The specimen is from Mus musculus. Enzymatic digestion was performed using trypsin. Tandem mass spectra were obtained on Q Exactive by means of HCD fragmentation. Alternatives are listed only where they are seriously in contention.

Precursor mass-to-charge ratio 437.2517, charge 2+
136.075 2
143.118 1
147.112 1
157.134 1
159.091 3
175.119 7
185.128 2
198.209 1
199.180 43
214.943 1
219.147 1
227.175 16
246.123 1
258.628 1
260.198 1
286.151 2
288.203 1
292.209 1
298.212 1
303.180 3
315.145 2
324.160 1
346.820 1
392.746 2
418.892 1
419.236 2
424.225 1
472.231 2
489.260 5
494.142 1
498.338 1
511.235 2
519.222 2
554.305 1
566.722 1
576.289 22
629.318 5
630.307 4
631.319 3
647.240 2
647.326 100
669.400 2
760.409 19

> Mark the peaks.
m/z 157.134: LA-CO internal
m/z 159.091: W immonium
m/z 175.119: y1
m/z 185.128: LA internal
m/z 199.180: a2
m/z 227.175: b2
m/z 286.151: y2-NH3
m/z 298.212: b3
m/z 303.180: y2
m/z 315.145: WQ internal
m/z 472.231: y3-NH3
m/z 489.260: y3
m/z 576.289: y4
m/z 629.318: y5-H2O
m/z 647.326: y5
m/z 760.409: y6

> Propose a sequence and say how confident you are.
LLASWQR - near certain

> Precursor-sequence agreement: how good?
Expected m/z 437.2507; deviation +2.3 ppm.

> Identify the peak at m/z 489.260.
m/z 489.260 represents y3, namely the last 3 residues (WQR), charge 1+.

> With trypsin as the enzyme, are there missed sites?
None.

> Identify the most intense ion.
Assignment for m/z 647.326: y5, i.e. the last 5 residues (ASWQR), charge 1+.